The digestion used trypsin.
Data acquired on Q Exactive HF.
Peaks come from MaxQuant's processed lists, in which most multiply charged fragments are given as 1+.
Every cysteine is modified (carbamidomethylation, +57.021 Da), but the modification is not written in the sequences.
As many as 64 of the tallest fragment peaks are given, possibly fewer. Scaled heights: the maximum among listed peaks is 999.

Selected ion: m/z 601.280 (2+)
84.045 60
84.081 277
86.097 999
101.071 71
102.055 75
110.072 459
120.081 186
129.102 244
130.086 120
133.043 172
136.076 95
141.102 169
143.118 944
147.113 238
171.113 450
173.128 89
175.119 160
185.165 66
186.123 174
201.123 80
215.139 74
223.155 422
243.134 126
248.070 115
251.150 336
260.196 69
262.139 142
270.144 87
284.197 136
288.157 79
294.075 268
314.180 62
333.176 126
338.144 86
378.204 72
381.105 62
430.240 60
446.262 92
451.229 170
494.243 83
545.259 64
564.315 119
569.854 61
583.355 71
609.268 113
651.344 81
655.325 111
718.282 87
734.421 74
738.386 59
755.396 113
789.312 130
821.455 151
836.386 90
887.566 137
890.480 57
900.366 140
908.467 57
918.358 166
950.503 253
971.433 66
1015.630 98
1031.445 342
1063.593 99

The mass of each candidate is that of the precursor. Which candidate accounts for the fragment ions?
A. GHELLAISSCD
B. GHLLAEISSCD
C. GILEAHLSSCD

Answer: C

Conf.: high
Annotated peaks: {"imm(E-H2O)": 84.045, "imm(L/I)": 86.097, "imm(E)": 102.055, "imm(H)": 110.072, "imm(C(cam))": 133.043, "a2": 143.118, "b2": 171.113, "int(LS-CO)": 173.128, "int(LS)": 201.123, "int(LE-CO)": 215.139, "int(HL-CO)": 223.155, "int(LE)": 243.134, "int(SC)": 248.070, "int(HL)": 251.150, "int(LSS-H2O)": 270.144, "b3": 284.197, "int(LSS)": 288.157, "y2": 294.075, "int(EAH)": 338.144, "y3": 381.105, "int(LEAH)": 451.229, "y6": 718.282, "b7": 734.421, "y7": 789.312, "b8": 821.455, "b9-H2O": 890.480, "y8-H2O": 900.366, "b9": 908.467, "y8": 918.358, "y9": 1031.445}